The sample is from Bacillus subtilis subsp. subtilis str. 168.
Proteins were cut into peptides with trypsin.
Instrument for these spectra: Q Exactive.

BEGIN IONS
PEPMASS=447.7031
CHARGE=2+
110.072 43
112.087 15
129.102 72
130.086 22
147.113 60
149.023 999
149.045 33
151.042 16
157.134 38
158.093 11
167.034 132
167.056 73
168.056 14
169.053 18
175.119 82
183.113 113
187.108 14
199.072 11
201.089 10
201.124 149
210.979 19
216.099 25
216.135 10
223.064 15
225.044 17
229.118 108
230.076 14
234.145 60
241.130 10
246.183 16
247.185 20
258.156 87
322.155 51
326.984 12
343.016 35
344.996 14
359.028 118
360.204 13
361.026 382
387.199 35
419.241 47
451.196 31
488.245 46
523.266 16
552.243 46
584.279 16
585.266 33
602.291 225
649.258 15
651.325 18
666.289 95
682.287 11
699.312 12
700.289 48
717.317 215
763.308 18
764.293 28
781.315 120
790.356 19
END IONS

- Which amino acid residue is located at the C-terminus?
  It is arginine (R).

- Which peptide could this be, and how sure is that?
  LDNTEM(ox)R
Confidence in the match: very high, 99%
Close rivals: none

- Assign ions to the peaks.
  y1 175.119 | y2 322.155 | y3 451.196 | y4 552.243 | y5 666.289 | y6 781.315 | b2 229.118 | y1-NH3 158.093 | y2-CH4SO 258.156 | y3-CH4SO 387.199 | y4-CH4SO 488.245 | y5-CH4SO 602.291 | y5-NH3 649.258 | y6-CH4SO 717.317 | y6-H2O 763.308 | y6-NH3 764.293 | a2 201.124 | Imm-R-NH3 112.087

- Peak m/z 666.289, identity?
  The signal at m/z 666.289 corresponds to y5, namely the last 5 residues (NTEMR), charge 1+.

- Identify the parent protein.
  GTPase Der (der, P50743), residues 121 to 127.

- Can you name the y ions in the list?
  y1, y2, y3, y4, y5 and y6.